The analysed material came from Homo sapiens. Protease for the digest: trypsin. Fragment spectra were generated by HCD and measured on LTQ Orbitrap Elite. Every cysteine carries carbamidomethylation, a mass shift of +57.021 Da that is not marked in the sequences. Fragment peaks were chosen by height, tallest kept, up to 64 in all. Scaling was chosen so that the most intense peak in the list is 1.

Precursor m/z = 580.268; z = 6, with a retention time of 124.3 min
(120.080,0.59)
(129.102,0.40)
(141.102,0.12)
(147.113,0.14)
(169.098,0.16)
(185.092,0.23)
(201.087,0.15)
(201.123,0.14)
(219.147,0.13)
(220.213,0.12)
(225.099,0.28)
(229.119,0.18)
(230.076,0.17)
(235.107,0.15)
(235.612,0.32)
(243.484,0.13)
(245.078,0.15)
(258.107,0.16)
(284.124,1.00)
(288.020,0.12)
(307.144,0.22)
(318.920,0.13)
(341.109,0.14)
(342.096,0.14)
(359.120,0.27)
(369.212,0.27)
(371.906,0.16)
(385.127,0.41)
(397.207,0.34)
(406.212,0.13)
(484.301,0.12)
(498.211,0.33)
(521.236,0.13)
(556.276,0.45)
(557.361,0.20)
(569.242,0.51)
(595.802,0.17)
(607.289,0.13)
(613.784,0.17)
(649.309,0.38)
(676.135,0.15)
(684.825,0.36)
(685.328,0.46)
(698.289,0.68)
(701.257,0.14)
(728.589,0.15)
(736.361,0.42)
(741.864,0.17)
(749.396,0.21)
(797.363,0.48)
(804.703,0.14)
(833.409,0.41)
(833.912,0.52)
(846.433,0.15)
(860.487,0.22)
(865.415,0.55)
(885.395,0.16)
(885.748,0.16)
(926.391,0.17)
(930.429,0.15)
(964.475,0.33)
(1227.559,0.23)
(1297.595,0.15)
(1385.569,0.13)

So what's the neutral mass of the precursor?
By the relation M = (m/z − 1.00728) × 6, M is 3475.564 Da.

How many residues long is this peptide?
Residue count: 31.

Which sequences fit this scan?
{"SHCIAEVENDEMPADLPSLAADFVESKDVCK": "secure"}

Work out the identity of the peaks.
120.080 -> Imm-F, 129.102 -> y1-H2O, 141.102 -> PA-CO internal, 147.113 -> y1, 169.098 -> PA internal, 185.092 -> PS internal, 201.087 -> AE internal, 201.123 -> SL internal, 225.099 -> b2, 229.119 -> EV internal, 230.076 -> ND internal, 245.078 -> DE internal, 258.107 -> AAD internal, 284.124 -> PAD internal, 307.144 -> y2, 341.109 -> END-H2O internal, 359.120 -> END internal, 369.212 -> PSLA internal, 385.127 -> b3, 397.207 -> PADL internal, 406.212 -> y3, 498.211 -> b4, 521.236 -> y4, 556.276 -> y9++, 569.242 -> b5, 613.784 -> y10++, 649.309 -> y11++, 684.825 -> y12++, 685.328 -> y12++ iso1, 698.289 -> b6, 736.361 -> y6, 797.363 -> b7, 833.409 -> y15++, 833.912 -> y15++ iso1, 865.415 -> y7, 926.391 -> b8, 964.475 -> y8, 1297.595 -> y11

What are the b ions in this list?
b2, b3, b4, b5, b6, b7 and b8.

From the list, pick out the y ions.
y1, y2, y3, y4, y6, y7, y8, y9, y10, y11, y12 and y15.

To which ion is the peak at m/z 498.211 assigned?
m/z 498.211 is assigned as b4, that is, the first 4 residues (SHCI), charge 1+.

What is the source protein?
Albumin (ALB, P02768), residues 311 to 341.